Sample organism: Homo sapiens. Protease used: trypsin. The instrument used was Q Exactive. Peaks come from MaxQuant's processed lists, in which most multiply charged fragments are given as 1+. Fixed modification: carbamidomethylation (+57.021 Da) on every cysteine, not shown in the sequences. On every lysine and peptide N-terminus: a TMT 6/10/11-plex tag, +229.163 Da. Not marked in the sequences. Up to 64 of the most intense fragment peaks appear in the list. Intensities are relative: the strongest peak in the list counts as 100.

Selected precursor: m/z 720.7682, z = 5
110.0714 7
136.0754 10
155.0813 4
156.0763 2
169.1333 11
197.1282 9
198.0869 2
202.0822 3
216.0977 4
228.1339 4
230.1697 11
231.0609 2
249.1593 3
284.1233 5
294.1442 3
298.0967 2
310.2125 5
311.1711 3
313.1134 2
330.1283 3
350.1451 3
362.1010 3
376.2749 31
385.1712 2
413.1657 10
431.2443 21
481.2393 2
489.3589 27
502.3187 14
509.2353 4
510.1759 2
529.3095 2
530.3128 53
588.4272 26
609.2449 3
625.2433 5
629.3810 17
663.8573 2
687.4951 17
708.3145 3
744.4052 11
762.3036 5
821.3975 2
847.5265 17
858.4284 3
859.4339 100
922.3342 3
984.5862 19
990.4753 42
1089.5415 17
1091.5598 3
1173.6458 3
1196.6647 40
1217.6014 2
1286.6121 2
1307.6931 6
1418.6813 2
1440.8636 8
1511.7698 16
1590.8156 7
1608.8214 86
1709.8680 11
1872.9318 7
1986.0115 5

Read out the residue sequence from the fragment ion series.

The precursor sits at m/z 720.7682 with charge 5+, so the neutral mass is 3598.805 Da.

The y series goes from the C-terminus, and its starting value is water plus a proton (19.018):
y1 376.2749: +357.2571 = K(+229.16)
y2 489.3589: +113.0840 = L/I
y3 588.4272: +99.0683 = V
y4 687.4951: +99.0679 = V
y5 847.5265: +160.0314 = C(+57.02)
y6 984.5862: +137.0597 = H
y8 1196.6647: +212.0785 = a gap (could be D + P, in either order)
y(n) 1511.7698: +315.1051 = a gap (could be E + W, in either order)
y(n) 1608.8214: +97.0516 = P
y(n) 1709.8680: +101.0466 = T
y(n) 1872.9318: +163.0638 = Y
y(n) 1986.0115: +113.0797 = L/I
The last y ion falls 1613.80 short of MH+, which corresponds to residues left unassigned

b series, reading in from the N-terminus, initial value a proton (1.007):
b2 431.2443: +430.2370 = a gap (could be N + S, after taking off the terminal +229.16, in either order)
b3 530.3128: +99.0685 = V
b4 629.3810: +99.0682 = V
b5 744.4052: +115.0242 = D
b6 859.4339: +115.0287 = D
b7 990.4753: +131.0414 = M
b8 1089.5415: +99.0662 = V
b9 1217.6014: +128.0599 = Q
b11 1418.6813: +201.0799 = a gap (could be N + S, in either order)

Across the two ladders, b 1418.6813 to the complement of y 1986.0115: 196.13 = a gap (could be P + V, in either order)

So far the sequence reads {430.2370}VVDDMVQ{201.0799}{196.13}LYTP{315.1051}{212.0785}HCVVLK, with masses in place of the unread parts. Mass does not tell L from I, so L stands for either.

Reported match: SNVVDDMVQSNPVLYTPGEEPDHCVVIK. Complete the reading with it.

430.2370: (+229.16)-SN, 430.238 by calculation
201.0799: SN, 201.075 by calculation
196.13: PV, 196.121 by calculation
315.1051: GEE, 315.107 by calculation
212.0785: PD, 212.080 by calculation
Its calculated mass is 3598.805 Da, and the precursor gives 3598.805.

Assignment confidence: 99%
Fragment matches: 859.4339: b6, 1608.8214: y12, 530.3128: b3, 990.4753: b7, 1196.6647: y8, 376.2749: y1, 489.3589: y2, 588.4272: y3, 431.2443: b2, 984.5862: y6, 629.3810: b4, 687.4951: y4, 847.5265: y5, 1089.5415: b8, 1511.7698: y11, 502.3187: a3, 1709.8680: y13, 169.1333: PV-CO internal, 744.4052: b5, 230.1697: whole tag, 136.0754: Imm-Y, 413.1657: PGEE internal, 197.1282: PV internal, 110.0714: Imm-H, 1872.9318: y14, 1590.8156: y12-H2O, 1307.6931: y9-H2O, 284.1233: PGE internal, 310.2125: PVL internal, 625.2433: PGEEPD internal, 1986.0115: y15, 228.1339: VQ internal, 155.0813: PG internal, 216.0977: QS internal, 330.1283: VDD internal, 350.1451: PDH internal, 202.0822: SN internal, 362.1010: DDM internal, 708.3145: PDHCVV internal, 311.1711: NPV internal, 609.2449: PDHCV internal, 510.1759: PDHC internal, 1217.6014: b9, 1418.6813: b11, 231.0609: DD internal, 385.1712: TPGE internal, 298.0967: HC internal, 198.0869: QS-H2O internal, 1286.6121: b10-H2O